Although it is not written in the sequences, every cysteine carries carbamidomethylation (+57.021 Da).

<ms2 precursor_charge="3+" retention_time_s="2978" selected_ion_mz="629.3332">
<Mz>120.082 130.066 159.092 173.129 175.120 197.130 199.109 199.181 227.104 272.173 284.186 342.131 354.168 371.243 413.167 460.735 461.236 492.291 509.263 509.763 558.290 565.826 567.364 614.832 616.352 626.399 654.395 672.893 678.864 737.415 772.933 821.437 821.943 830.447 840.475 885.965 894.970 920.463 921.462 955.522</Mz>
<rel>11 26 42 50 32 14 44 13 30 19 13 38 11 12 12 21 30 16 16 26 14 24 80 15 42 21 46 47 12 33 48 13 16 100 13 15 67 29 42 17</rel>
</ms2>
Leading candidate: PEDAELTFGSGRPQLLR (confidence 0.99)
PTMs: none | Molecular formula: C82H132N24O27 | Backbone bonds with an ion: 10 of 16 | Protein's organism: Homo sapiens | Observed mass: 1884.978 Da
Fragment matches: 120.082 (imm(F)), 175.120 (y1), 199.109 (a2), 227.104 (b2), 342.131 (b3), 413.167 (b4), 492.291 (y9^2), 565.826 (y10^2), 616.352 (y11^2), 626.399 (y5), 672.893 (y12^2), 737.415 (y13^2), 772.933 (y14^2), 821.437 (y15-H2O^2), 821.943 (y15-H2O^2+i), 830.447 (y15^2), 885.965 (y16-H2O^2), 894.970 (y16^2)

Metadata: Organism: Homo sapiens. Fragmentation method: HCD.